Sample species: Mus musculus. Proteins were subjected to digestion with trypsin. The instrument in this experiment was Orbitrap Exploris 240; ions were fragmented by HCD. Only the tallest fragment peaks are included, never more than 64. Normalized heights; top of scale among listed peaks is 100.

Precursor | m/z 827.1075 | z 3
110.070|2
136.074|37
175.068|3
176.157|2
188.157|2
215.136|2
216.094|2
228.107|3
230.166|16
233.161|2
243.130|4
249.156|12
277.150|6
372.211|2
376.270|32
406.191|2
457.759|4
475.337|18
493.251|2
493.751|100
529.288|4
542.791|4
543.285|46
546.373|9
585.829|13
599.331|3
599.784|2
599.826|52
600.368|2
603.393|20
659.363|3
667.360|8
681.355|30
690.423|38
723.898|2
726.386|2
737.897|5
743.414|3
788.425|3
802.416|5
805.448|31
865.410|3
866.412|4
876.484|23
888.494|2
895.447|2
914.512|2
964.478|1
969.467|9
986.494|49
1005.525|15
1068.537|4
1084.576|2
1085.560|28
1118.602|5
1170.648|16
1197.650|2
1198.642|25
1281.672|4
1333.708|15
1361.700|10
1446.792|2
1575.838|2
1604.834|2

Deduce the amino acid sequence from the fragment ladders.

At charge 3+, a precursor m/z of 827.1075 gives a neutral mass of 2478.301 Da.

y-ion ladder, read starting at the C-terminus, from H2O plus a proton (19.018):
y1 376.270: +357.252 = K(+229.16)
y2 475.337: +99.067 = V
y3 546.373: +71.036 = A
y4 603.393: +57.020 = G
y5 690.423: +87.030 = S
y6 805.448: +115.025 = perhaps D
y7 876.484: +71.036 = A
y8 1005.525: +129.041 = E
y9 1118.602: +113.077 = L/I
y10 1281.672: +163.070 = Y
Last y ion to MH+: 1197.64 = a gap of unknown composition

Stepping through the b ions from the N-terminus, beginning from a proton (1.007):
b 743.414: +742.407 = a gap of unknown composition
b 986.494: +243.080 = a mass that would fit D + Q, or E + N
b 1085.560: +99.066 = V
b 1198.642: +113.082 = L/I
b 1361.700: +163.058 = Y

Sequence with mass gaps: [742.407 Da][243.080 Da]VLYLEA[115.025 Da]SGAVK[TMT6plex]. L stands for leucine or isoleucine, which have the same mass.

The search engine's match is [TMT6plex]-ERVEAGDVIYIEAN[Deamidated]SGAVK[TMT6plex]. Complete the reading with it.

742.407: [TMT6plex]-ERVE, 742.418 by calculation
243.080: AGD, 243.086 by calculation
115.025: N[Deamidated], 115.027 by calculation
Whole peptide: calculated 2478.337 Da, measured 2478.301.

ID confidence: very high, 98%
Annotation: 136.074 is immonium Y, 215.136 is int IE-CO, 216.094 is int SGA, 230.166 is cleaved tag, 243.130 is int IE, 249.156 is int IY-CO, 277.150 is int IY, 372.211 is b4²⁺, 376.270 is y1, 406.191 is int YIE, 475.337 is y2, 493.751 is b7²⁺, 543.285 is b8²⁺, 546.373 is y3, 599.826 is b9²⁺, 603.393 is y4, 681.355 is b10²⁺, 690.423 is y5, 726.386 is b4-NH3, 737.897 is b11²⁺, 743.414 is b4, 788.425 is y6-NH3, 802.416 is b12²⁺, 805.448 is y6, 876.484 is y7, 895.447 is b14²⁺, 969.467 is b7-NH3, 986.494 is b7, 1005.525 is y8, 1068.537 is b8-NH3, 1085.560 is b8, 1118.602 is y9, 1170.648 is a9, 1198.642 is b9, 1281.672 is y10, 1333.708 is a10, 1361.700 is b10